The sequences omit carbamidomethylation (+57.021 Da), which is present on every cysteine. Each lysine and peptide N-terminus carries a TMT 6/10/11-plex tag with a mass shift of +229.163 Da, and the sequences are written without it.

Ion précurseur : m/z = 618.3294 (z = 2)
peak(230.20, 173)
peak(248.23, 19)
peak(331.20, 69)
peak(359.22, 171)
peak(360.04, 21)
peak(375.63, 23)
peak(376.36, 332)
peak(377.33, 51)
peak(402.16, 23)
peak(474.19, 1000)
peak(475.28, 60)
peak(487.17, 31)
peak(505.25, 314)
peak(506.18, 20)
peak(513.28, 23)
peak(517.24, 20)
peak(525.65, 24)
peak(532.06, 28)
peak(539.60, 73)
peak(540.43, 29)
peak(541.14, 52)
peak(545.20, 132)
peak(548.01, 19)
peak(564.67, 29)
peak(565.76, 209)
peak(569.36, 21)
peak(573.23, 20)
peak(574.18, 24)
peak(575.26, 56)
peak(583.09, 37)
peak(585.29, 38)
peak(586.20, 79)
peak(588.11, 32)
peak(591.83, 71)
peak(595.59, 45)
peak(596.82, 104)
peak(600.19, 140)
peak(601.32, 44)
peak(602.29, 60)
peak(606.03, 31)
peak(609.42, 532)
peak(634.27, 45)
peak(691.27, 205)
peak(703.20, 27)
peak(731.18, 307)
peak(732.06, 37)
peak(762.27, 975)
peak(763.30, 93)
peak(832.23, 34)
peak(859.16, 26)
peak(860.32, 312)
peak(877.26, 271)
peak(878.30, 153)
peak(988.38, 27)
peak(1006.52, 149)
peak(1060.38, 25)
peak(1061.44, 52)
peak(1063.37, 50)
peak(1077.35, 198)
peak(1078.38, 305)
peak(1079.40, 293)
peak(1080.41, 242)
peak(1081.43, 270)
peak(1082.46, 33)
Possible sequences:
- EDAGEEK (99%)
Mods: only the fixed ones; Chemical formula: C46[13C]8H88N10[15N]2O20; Mass error: -0.4 ppm; Explained intensity: 62%; Cleavages seen: 6 of 6; Precursor neutral mass: 1234.644 Da; Order not shown by the fragments: none
Interpreted peaks: 331.20 (a(1)); 359.22 (b(1)); 360.04 (b(1) M+1); 376.36 (y(1)); 377.33 (y(1) M+1); 474.19 (b(2)); 475.28 (b(2) M+1); 487.17 (y(2)-H2O); 505.25 (y(2)); 506.18 (y(2) M+1); 517.24 (a(3)); 545.20 (b(3)); 602.29 (b(4)); 609.42 (prec-H2O 2+); 634.27 (y(3)); 691.27 (y(4)); 731.18 (b(5)); 732.06 (b(5) M+1); 762.27 (y(5)); 763.30 (y(5) M+1); 860.32 (b(6)); 877.26 (y(6)); 878.30 (y(6) M+1)

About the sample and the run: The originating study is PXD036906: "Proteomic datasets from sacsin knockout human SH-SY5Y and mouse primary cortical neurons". Source species: Mus musculus. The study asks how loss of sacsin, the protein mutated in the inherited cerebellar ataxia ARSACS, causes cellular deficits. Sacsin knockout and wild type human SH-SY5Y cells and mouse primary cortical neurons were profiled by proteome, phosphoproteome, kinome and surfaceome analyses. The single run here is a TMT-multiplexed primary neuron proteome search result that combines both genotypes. Protease used: trypsin. Precursors were fragmented using CID. Low-resolution MS/MS; allow 0.5 m/z on fragment masses.